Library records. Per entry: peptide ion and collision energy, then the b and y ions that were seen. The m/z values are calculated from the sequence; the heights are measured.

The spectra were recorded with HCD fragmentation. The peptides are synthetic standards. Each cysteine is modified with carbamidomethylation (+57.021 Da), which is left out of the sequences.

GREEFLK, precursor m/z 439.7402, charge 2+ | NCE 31
[147.113,50.0] <y1>
[214.130,4.0] <b2>
[236.611,1.0] <b4++>
[260.197,11.0] <y2>
[310.145,2.0] <b5++>
[343.172,4.0] <b3>
[407.265,4.0] <y3>
[472.215,62.0] <b4>
[536.308,2.0] <y4>
[619.283,100.0] <b5>
[665.350,3.0] <y5>
[732.367,42.0] <b6>

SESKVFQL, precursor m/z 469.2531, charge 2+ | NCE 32
[132.102,72.0] <y1>
[217.082,100.0] <b2>
[260.160,17.0] <y2>
[304.114,7.0] <b3>
[407.229,19.0] <y3>
[432.209,18.0] <b4>
[531.277,44.0] <b5>
[634.392,6.0] <y5>
[678.346,37.0] <b6>
[721.424,74.0] <y6>
[806.404,18.0] <b7>
[850.467,7.0] <y7>

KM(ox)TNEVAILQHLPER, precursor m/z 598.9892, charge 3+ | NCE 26
[175.119,19.0] <y1>
[276.138,11.0] <b2>
[304.162,2.0] <y2>
[310.639,2.0] <b5++>
[326.182,49.0] <y5++>
[360.173,7.0] <b6++>
[377.185,1.0] <b3>
[390.212,13.0] <y6++>
[395.692,30.0] <b7++>
[401.214,100.0] <y3>
[446.754,36.0] <y7++>
[452.234,21.0] <b8++>
[503.296,15.0] <y8++>
[508.776,13.0] <b9++>
[514.298,63.0] <y4>
[538.814,15.0] <y9++>
[572.805,4.0] <b10++>
[588.348,13.0] <y10++>
[620.271,17.0] <b5>
[641.335,62.0] <b11++>
[651.357,99.0] <y5>
[652.870,7.0] <y11++>
[697.877,49.0] <b12++>
[709.891,10.0] <y12++>
[719.339,13.0] <b6>
[760.415,54.0] <y13++>
[779.416,62.0] <y6>
[790.376,56.0] <b7>
[810.924,13.0] <b14++>
[833.933,65.0] <y14++>
[892.500,35.0] <y7>
[903.460,50.0] <b8>
[1005.584,9.0] <y8>
[1016.544,12.0] <b9>
[1076.621,10.0] <y9>
[1144.603,18.0] <b10>
[1175.690,2.0] <y10>

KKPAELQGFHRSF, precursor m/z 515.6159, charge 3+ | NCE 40
[129.102,100.0] <b2++>
[166.086,14.0] <y1>
[257.197,14.0] <b2>
[273.643,7.0] <y4++>
[375.688,3.0] <y6++>
[409.219,17.0] <y3>
[496.259,6.0] <y8++>
[546.278,28.0] <y4>
[554.330,5.0] <b5>
[560.780,4.0] <y9++>
[596.299,6.0] <y10++>
[644.825,22.0] <y11++>
[693.347,13.0] <y5>
[708.873,4.0] <y12++>
[750.368,66.0] <y6>
[878.427,39.0] <y7>
[991.511,21.0] <y8>
[1120.553,13.0] <y9>
[1191.591,14.0] <y10>

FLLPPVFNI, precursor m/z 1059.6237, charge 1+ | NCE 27
[261.160,2.0] <b2>
[471.297,1.0] <b4>
[589.334,3.0] <y5>
[667.418,3.0] <b6>
[686.387,100.0] <y6>
[799.471,5.0] <y7>
[814.486,5.0] <b7>
[928.529,1.0] <b8>

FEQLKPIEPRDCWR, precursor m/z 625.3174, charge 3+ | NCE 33
[175.119,6.0] <y1>
[277.118,16.0] <b2>
[405.177,24.0] <b3>
[445.208,77.0] <y6++>
[509.730,2.0] <y7++>
[518.261,4.0] <b4>
[521.229,12.0] <y3>
[566.272,2.0] <y8++>
[614.798,100.0] <y9++>
[636.256,4.0] <y4>
[677.362,1.0] <b11++>
[678.846,45.0] <y10++>
[735.388,37.0] <y11++>
[799.417,27.0] <y12++>
[863.938,6.0] <y13++>
[889.410,3.0] <y6>
[985.535,3.0] <b8>

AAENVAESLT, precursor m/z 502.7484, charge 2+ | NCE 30
[120.066,100.0] <y1>
[143.081,23.0] <b2>
[233.150,15.0] <y2>
[272.124,9.0] <b3>
[320.182,4.0] <y3>
[386.167,15.0] <b4>
[449.224,4.0] <y4>
[485.235,36.0] <b5>
[520.261,5.0] <y5>
[556.273,14.0] <b6>
[685.315,10.0] <b7>
[772.347,17.0] <b8>
[885.431,4.0] <b9>

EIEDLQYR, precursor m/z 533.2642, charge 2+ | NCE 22
[175.119,13.0] <y1>
[243.134,30.0] <b2>
[338.182,90.0] <y2>
[347.680,2.0] <y5++>
[372.177,5.0] <b3>
[412.201,23.0] <y6++>
[466.241,92.0] <y3>
[468.743,5.0] <y7++>
[487.203,5.0] <b4>
[579.325,46.0] <y4>
[600.288,4.0] <b5>
[694.352,77.0] <y5>
[728.346,2.0] <b6>
[823.394,100.0] <y6>

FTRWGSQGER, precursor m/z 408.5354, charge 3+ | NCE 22
[175.119,5.0] <y1>
[245.124,3.0] <y4++>
[249.123,7.0] <b2>
[288.640,3.0] <y5++>
[296.156,3.0] <b4++>
[304.162,2.0] <y2>
[317.151,3.0] <y6++>
[324.666,4.0] <b5++>
[361.183,39.0] <y3>
[368.182,6.0] <b6++>
[405.224,3.0] <b3>
[432.212,4.0] <b7++>
[488.241,43.0] <y8++>
[489.242,21.0] <y4>
[538.765,100.0] <y9++>
[576.274,6.0] <y5>
[591.304,3.0] <b4>
[633.295,4.0] <y6>
[648.325,7.0] <b5>
[735.357,8.0] <b6>

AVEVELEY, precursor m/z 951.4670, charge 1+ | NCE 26
[171.113,2.0] <b2>
[300.155,3.0] <b3>
[311.124,3.0] <y2>
[424.208,2.0] <y3>
[528.266,100.0] <b5>
[641.350,18.0] <b6>
[770.393,4.0] <b7>

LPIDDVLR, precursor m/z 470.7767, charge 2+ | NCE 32
[175.119,8.0] <y1>
[211.144,33.0] <b2>
[288.203,3.0] <y2>
[324.228,2.0] <b3>
[387.271,16.0] <y3>
[414.235,99.0] <y7++>
[502.298,21.0] <y4>
[617.325,100.0] <y5>
[730.409,83.0] <y6>
[827.462,42.0] <y7>

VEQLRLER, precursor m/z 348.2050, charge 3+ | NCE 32
[175.119,35.0] <y1>
[229.118,2.0] <b2>
[287.177,4.0] <y4++>
[304.162,10.0] <y2>
[343.719,11.0] <y5++>
[407.748,39.0] <y6++>
[417.246,21.0] <y3>
[472.270,100.0] <y7++>